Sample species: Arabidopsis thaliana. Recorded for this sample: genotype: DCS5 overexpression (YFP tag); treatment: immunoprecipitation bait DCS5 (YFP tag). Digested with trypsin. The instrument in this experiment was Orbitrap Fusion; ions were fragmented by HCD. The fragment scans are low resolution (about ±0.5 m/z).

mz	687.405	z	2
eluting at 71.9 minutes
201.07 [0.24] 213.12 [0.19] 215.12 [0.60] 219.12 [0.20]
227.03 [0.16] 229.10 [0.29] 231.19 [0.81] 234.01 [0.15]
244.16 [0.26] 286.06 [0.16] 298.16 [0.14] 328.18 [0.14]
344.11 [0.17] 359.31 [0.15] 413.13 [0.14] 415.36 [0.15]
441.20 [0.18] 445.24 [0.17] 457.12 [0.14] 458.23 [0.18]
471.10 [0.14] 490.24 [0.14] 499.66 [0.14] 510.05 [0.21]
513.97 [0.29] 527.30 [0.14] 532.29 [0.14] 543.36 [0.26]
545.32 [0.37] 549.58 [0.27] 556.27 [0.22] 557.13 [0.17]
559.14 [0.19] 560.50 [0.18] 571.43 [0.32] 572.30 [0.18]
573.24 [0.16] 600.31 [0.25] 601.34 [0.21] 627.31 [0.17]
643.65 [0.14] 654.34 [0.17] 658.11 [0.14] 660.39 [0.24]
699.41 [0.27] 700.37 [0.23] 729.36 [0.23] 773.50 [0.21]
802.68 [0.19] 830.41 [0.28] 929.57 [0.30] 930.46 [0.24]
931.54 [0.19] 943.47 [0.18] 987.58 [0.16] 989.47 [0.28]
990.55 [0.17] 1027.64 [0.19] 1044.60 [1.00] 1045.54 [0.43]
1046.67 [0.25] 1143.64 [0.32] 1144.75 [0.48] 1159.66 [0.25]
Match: TLTEKPFGIGVVL (99%)
Matched intensity: 36% | Cleavages seen: 5 of 12 | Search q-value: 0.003
Fragment matches: 213.12 [y2-H2O+] | 215.12 [b2+] | 231.19 [y2+] | 298.16 [b3-H2O+] | 445.24 [b4+] | 545.32 [a5+] | 556.27 [b5-NH3+] | 571.43 [y11-H2O++] | 929.57 [y9+] | 987.58 [b9+] | 1027.64 [b10-NH3+] | 1044.60 [b10+] | 1045.54 [b10+ M+1] | 1143.64 [b11+] | 1159.66 [y11+]